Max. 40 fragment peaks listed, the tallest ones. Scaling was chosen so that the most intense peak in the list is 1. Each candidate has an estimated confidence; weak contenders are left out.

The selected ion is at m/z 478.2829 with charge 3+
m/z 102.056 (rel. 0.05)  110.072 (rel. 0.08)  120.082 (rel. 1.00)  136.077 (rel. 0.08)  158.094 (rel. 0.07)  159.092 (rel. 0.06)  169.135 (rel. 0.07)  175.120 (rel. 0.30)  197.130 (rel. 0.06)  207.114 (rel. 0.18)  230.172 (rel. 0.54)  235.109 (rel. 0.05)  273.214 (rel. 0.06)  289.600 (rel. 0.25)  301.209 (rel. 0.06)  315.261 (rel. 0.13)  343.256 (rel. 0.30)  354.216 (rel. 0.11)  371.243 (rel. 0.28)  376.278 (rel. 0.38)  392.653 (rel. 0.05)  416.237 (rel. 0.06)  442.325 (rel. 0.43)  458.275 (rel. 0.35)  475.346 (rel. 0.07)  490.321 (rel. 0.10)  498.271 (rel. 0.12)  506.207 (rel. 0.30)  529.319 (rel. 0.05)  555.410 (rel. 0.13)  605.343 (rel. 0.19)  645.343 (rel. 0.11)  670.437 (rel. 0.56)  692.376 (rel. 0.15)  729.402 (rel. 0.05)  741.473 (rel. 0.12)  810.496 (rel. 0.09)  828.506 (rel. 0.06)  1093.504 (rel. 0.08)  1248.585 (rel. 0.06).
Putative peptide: [+229.1629]-IVLDASFSPVR (99%)
Calculated mass: 1431.8289 Da; Matched intensity: 71%; Bonds covered: 9 of 10; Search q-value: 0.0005; Species: Cupriavidus necator; Measured neutral mass: 1431.827 Da; Order not shown by the fragments: P9-V10
Assigned peaks: 175.120 -> y1; 371.243 -> y3; 458.275 -> y4; 605.343 -> y5; 692.376 -> y6; 343.256 -> b1; 442.325 -> b2; 555.410 -> b3; 670.437 -> b4; 741.473 -> b5; 828.506 -> b6; 158.094 -> y1-NH3; 354.216 -> y3-NH3; 810.496 -> b6-H2O; 315.261 -> a1; 169.135 -> PV-CO internal; 197.130 -> PV internal; 207.114 -> SF-CO internal; 235.109 -> SF internal; 120.082 -> F immonium; 230.172 -> whole tag

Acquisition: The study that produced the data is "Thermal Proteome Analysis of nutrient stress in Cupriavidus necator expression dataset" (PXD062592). The specimen is from Cupriavidus necator H16. Experimental condition: strain: H16; material: cells. Proteins were proteolysed with trypsin. Instrument for these spectra: Q Exactive. The peak lists were processed by MaxQuant, which moves fragments of known charge to their 1+ m/z.